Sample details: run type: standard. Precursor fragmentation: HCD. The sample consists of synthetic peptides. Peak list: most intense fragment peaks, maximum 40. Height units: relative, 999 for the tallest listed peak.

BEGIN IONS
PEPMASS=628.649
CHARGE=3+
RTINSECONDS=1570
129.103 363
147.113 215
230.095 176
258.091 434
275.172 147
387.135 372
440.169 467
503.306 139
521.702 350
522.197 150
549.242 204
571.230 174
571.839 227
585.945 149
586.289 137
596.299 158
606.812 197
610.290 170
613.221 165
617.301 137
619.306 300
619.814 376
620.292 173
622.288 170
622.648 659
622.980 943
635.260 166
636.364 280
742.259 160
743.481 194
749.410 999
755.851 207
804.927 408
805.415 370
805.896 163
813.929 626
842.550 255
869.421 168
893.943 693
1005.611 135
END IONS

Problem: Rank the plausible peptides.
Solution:
1. PC[Carbamidomethyl]EPEEHYVQKIVQK [0.99]

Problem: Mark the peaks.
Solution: y12++ (749.410), prec-NH3+++ (622.980), y14++ (893.943), prec-H2O+++ (622.648), y13++ (813.929), b7++ (440.169), b2+ (258.091), y13-H2O++ (804.927), b3+ (387.135), y13-NH3++ (805.415), y1-H2O+ (129.103), b8++ (521.702), y10++ (636.364), y7+ (842.550), y9++ (571.839), y1+ (147.113), b12++ (755.851), y6+ (743.481), a2+ (230.095), b9++ (571.230), b14++ (869.421), b10++ (635.260), b5+ (613.221), b6+ (742.259), y14+++ (596.299), y2+ (275.172), y8++ (503.306), y8+ (1005.611)